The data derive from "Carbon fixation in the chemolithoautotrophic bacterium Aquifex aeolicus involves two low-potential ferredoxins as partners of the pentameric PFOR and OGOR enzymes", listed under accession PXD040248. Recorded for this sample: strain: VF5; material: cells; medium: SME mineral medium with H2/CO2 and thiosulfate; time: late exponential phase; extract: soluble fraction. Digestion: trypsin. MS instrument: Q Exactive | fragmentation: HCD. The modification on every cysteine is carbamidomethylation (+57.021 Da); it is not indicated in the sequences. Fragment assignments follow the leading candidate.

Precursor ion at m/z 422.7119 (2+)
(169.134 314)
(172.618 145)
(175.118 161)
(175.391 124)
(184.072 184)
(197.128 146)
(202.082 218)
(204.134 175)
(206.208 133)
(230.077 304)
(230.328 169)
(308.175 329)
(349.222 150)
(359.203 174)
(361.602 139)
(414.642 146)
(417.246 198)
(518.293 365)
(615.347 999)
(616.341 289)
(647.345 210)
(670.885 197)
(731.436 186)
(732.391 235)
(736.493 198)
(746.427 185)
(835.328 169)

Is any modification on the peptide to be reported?
No, there is none to report.

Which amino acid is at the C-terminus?
It is arginine (R).

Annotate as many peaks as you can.
  175.118 y1 +R
  417.246 y3 +LE
  518.293 y4 +T
  615.347 y5 +P
  308.175 y5(2+)
  230.077 b2 +ND
  202.082 a2

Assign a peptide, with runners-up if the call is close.
NDPTLER
Confidence: 0.98

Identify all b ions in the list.
b2.

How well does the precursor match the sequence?
Calculated m/z 422.7116 implies an error of +0.7 ppm.